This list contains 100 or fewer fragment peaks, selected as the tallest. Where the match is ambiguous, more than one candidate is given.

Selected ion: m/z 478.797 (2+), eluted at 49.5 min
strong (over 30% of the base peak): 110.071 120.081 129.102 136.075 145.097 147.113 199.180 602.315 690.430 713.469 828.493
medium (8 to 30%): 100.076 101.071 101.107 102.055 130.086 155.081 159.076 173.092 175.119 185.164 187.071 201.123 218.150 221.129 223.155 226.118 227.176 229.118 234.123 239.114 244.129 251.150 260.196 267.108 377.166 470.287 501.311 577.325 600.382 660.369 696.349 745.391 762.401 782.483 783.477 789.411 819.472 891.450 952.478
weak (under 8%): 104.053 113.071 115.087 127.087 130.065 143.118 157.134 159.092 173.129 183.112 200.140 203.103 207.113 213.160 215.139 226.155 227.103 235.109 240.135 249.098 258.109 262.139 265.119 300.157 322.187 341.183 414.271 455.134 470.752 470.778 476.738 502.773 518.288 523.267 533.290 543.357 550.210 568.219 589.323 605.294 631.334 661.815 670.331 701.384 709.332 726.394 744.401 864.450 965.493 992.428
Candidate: KDLVNVLR
ID confidence: near certain
Alternatives: none close
Modifications: none; Chemical formula: C42H77N13O12; Monoisotopic mass: 955.5815 Da; Source protein: ATP-dependent 6-phosphofructokinase (pfkA, A0A139KNW8); Residues: 315-322; Organism: Bacteroides intestinalis
Ions assigned: y7 = 828.493; y6 = 713.469; y1 = 175.119; y5 = 600.382; precursor-NH3++ = 470.287; b2-H2O = 226.118; y4 = 501.311; b2 = 244.129; a1 = 101.107; b7 = 782.483; b2-NH3 = 227.103

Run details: Digest: trypsin. Peptides were fragmented with HCD and the spectra were recorded on Orbitrap Exploris 480.